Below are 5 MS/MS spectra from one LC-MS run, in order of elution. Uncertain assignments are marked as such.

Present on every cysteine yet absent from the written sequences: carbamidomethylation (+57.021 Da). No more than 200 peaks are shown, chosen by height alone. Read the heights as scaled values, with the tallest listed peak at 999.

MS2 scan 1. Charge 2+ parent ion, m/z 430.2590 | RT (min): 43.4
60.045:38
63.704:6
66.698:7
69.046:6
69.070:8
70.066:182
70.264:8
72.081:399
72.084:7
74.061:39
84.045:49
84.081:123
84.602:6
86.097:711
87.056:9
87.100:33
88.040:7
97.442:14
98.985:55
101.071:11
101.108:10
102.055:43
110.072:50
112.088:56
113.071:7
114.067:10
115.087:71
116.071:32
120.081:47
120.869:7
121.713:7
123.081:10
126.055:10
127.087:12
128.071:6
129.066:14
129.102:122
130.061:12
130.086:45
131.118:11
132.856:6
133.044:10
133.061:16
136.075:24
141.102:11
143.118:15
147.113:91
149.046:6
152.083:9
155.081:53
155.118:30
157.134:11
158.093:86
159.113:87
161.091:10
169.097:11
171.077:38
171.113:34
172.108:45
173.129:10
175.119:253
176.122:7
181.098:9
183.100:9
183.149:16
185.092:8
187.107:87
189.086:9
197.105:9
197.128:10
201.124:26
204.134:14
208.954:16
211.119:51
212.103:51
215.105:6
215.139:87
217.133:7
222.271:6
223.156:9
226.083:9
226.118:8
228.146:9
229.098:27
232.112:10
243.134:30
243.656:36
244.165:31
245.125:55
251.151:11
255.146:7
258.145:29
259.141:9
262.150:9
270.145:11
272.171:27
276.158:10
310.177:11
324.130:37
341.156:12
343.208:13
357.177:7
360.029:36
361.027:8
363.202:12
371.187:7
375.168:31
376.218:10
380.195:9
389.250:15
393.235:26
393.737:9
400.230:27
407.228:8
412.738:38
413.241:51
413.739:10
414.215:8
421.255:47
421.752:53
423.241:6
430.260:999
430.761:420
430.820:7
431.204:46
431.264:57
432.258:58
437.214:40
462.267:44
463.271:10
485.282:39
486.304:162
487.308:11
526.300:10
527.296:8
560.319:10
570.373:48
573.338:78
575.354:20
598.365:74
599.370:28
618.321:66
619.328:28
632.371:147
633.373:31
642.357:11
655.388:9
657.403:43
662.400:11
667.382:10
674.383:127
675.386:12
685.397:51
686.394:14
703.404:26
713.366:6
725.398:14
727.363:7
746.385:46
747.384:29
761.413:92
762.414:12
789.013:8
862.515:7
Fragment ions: none made
Candidate: unknown

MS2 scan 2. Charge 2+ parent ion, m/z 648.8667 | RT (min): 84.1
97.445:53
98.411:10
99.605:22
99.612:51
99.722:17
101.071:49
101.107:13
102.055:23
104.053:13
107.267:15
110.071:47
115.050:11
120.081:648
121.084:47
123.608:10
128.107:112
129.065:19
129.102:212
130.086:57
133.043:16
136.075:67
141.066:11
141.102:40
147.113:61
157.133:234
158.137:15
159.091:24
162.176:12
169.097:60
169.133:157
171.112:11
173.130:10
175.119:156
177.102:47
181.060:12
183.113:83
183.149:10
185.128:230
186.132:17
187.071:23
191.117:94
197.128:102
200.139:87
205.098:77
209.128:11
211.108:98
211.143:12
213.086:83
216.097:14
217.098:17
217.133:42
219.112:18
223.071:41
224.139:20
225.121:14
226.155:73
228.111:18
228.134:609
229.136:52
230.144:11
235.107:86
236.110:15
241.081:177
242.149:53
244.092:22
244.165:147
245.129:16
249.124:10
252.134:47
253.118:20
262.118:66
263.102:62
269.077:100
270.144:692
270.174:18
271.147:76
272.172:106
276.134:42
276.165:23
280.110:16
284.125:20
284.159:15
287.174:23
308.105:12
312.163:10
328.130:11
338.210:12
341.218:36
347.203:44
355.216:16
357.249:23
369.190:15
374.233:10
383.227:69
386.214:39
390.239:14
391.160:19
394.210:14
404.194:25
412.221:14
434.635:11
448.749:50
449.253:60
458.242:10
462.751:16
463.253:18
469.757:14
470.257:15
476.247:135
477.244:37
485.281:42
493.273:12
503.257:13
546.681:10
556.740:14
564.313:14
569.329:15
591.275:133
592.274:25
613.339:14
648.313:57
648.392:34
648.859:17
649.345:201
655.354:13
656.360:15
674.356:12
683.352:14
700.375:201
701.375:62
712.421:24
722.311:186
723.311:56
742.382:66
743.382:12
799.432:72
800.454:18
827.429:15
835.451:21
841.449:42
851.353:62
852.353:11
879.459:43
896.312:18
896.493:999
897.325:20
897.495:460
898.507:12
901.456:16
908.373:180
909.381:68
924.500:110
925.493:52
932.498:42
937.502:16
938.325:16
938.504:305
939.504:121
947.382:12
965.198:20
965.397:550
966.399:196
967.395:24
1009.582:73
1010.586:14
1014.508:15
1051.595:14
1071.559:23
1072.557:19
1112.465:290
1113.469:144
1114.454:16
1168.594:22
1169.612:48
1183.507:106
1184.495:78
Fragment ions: none made
Candidate: no confident match

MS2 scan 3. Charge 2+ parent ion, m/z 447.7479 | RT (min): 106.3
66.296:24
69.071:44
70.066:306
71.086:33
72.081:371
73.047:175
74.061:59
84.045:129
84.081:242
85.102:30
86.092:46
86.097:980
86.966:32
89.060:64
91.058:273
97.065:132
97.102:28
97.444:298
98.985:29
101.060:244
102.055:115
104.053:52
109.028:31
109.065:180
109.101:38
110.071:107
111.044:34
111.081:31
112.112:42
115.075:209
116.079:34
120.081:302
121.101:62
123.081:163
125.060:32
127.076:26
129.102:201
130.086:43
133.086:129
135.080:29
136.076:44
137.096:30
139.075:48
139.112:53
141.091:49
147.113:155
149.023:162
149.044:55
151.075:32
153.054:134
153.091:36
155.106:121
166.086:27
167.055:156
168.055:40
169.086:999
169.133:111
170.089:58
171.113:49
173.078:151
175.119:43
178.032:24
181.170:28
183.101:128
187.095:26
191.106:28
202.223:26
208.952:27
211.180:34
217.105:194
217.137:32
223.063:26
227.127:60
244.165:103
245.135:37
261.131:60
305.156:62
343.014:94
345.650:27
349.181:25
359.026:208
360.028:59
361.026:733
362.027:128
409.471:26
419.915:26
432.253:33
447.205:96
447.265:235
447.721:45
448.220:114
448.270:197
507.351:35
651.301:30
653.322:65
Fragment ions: none made
Candidate: not identified

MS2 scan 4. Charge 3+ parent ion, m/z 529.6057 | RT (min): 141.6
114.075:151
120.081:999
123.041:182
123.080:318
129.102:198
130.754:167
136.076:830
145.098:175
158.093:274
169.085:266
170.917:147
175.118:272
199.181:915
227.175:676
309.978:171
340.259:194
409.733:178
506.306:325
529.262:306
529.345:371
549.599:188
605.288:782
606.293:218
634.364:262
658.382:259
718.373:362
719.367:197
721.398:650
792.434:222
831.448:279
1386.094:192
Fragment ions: none made
Candidate: no peptide assigned

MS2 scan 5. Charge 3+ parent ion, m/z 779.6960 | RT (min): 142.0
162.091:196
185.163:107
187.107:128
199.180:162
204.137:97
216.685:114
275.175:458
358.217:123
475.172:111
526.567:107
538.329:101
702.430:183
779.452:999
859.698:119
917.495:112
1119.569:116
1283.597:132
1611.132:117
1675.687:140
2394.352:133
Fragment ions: none made
Candidate: unidentified

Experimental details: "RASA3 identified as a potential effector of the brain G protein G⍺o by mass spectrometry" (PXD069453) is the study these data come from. Source species: Mus musculus. Whole brain lysate pretreated with GDP or GTPγS; anti-Gαo or control IgG crosslinked-bead IP; short SDS-PAGE gel plug, in-gel trypsin digestion; nanoACQUITY UPLC C18, Q Exactive Plus DDA HCD. Sample conditions: material: whole brain lysate immunoprecipitate; treatment: anti-Gαo IP, GTPγS; dose: 100 µM nucleotide; extract: gel plug in-gel tryptic digest. The digesting enzyme was trypsin. Instrument = Q Exactive Plus; fragmentation = HCD.